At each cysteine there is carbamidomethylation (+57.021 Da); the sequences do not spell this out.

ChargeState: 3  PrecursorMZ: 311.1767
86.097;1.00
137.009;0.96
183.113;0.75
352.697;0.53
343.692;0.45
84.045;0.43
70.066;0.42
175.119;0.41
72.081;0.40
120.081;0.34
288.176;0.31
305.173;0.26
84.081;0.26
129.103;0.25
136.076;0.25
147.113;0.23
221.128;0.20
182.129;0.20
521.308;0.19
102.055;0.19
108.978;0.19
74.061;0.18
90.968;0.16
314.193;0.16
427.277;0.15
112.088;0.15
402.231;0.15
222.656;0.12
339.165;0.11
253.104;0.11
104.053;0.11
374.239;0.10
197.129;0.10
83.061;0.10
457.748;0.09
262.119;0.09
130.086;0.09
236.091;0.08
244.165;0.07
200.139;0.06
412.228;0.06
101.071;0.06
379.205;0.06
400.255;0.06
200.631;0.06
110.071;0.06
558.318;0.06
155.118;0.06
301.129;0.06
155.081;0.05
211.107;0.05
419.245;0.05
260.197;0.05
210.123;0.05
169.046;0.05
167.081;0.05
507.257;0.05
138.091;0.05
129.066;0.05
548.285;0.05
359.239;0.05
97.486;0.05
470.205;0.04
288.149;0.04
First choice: QVEMIRR
Reliability: secure
Competing matches: none
Modifications: none; Theoretical neutral mass: 930.5069 Da; Intensity explained: 46%; Order taken from the database: I5-R6
Peak annotations:
Imm-V	72.081
Imm-E-H2O	84.045
Imm-L/I	86.097
a1	101.071
Imm-E	102.055
Imm-M	104.053
Imm-R-NH3	112.088
y1	175.119
a2	200.139
b2-H2O	210.123
b2-NH3	211.107
y3^2	222.656
y4^2	288.176
prec-H2O^3	305.173
y2-NH3	314.193
b3-H2O	339.165
y5-H2O^2	343.692
y5^2	352.697
b6^2	379.205
y6^2	402.231
y3-NH3	427.277
b4-H2O	470.205
y4-NH3	558.318

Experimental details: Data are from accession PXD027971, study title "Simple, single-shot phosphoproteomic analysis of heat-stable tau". Organisms in this study: Macaca mulatta and Rattus norvegicus. Protease: trypsin. Tandem mass spectra were obtained on Q Exactive.